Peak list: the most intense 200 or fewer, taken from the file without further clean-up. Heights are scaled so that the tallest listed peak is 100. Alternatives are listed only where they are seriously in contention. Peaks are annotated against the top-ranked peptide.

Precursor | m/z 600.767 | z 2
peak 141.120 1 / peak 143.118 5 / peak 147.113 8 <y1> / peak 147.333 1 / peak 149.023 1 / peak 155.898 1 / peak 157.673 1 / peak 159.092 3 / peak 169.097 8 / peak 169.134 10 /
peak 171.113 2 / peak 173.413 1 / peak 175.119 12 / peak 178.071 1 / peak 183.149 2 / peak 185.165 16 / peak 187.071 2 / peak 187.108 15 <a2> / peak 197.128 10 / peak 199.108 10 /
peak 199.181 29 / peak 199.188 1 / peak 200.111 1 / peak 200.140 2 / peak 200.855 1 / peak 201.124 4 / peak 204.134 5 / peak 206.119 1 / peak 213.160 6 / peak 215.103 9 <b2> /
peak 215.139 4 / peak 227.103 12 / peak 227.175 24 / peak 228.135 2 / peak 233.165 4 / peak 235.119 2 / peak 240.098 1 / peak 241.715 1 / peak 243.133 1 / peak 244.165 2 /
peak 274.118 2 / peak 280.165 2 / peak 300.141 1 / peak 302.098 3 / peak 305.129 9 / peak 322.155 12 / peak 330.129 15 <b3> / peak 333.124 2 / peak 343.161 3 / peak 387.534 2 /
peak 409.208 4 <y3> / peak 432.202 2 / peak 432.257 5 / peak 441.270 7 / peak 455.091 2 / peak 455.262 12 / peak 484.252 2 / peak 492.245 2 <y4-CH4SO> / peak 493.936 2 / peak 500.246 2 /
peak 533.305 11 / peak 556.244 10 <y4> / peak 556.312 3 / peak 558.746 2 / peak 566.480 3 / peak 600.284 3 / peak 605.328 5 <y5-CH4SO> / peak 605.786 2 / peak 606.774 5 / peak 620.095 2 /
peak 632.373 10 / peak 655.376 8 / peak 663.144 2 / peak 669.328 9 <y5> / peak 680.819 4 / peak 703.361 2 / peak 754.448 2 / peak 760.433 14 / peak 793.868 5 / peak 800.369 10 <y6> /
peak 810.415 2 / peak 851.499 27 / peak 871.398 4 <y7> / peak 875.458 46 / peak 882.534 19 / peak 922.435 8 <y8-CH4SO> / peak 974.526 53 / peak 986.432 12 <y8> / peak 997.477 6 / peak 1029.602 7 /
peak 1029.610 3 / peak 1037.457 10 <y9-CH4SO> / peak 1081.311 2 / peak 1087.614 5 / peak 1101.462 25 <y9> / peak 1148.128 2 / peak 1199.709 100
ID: VDDAMLM[Oxidation]FDK
Est. probability: 99%
Backbone bonds with an ion: 8 of 9
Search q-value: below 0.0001
Neutral mass: 1199.519 Da
Order not shown by the fragments: F8-D9

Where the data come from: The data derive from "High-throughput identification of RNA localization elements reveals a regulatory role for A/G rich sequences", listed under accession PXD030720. Sample species: Mus musculus. Sample details: material: RNA pull-down eluate from differentiated neuronal cell lysate; extract: desthiobiotinylated RNA affinity purification. Proteins were subjected to digestion with trypsin. Note that the instrument was Q Exactive HF. Peaks come from MaxQuant's processed lists, in which most multiply charged fragments are given as 1+.